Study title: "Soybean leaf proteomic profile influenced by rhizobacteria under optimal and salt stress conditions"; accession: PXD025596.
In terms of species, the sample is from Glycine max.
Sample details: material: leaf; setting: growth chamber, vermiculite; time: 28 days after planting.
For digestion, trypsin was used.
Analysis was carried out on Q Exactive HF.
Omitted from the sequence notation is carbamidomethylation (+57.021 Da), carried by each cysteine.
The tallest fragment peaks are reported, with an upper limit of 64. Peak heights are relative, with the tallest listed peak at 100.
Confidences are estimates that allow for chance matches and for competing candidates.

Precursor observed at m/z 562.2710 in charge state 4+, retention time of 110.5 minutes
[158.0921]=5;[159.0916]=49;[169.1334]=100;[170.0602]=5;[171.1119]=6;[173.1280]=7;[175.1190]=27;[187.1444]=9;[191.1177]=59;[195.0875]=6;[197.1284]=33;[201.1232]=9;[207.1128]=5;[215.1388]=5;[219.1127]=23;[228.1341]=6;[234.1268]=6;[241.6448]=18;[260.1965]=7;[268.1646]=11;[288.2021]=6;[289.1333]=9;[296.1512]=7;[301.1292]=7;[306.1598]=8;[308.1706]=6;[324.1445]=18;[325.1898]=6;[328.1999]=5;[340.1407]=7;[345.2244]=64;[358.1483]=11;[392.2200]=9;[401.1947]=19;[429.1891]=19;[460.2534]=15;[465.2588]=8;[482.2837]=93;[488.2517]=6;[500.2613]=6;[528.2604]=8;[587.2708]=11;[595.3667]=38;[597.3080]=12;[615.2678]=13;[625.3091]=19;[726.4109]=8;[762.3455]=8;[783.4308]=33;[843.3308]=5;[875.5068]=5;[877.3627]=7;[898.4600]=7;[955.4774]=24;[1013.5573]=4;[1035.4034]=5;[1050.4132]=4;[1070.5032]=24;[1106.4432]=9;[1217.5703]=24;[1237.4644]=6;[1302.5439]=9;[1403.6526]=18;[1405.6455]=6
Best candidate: FAPVAGYHWFDGDGMIHGLR, 0.99
Modified residues: none | Molecular formula: C105H144N28O26S | Monoisotopic mass: 2245.0527 Da | Share of listed intensity explained: 78% | Cleavages seen: 13 of 19 | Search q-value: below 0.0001 | From protein: carotenoid 9,10-dioxygenase (LOC100789210, I1M0X0) | Location: 90-109 | Observed mass: 2245.055 Da | Stretches of unproven order: F1-A2, P3-H8
Fragment matches: y1-NH3 = 158.0921 | imm W = 159.0916 | PV-CO internal = 169.1334 | VA internal = 171.1119 | y1 = 175.1190 | a2 = 191.1177 | HG internal = 195.0875 | PV internal = 197.1284 | b2 = 219.1127 | VAG internal = 228.1341 | y4++ = 241.6448 | APV internal = 268.1646 | y2 = 288.2021 | HW-CO internal = 296.1512 | YH internal = 301.1292 | IHG internal = 308.1706 | HW internal = 324.1445 | PVAG internal = 325.1898 | y3-NH3 = 328.1999 | y3 = 345.2244 | GYH internal = 358.1483 | y7++ = 392.2200 | AGYH internal = 429.1891 | y4-NH3 = 465.2588 | y4 = 482.2837 | PVAGY internal = 488.2517 | y5 = 595.3667 | PVAGYH internal = 625.3091 | y6 = 726.4109 | y13-NH3++ = 762.3455 | y7 = 783.4308 | y8 = 898.4600 | y9 = 955.4774 | y10 = 1070.5032 | y11 = 1217.5703 | y12 = 1403.6526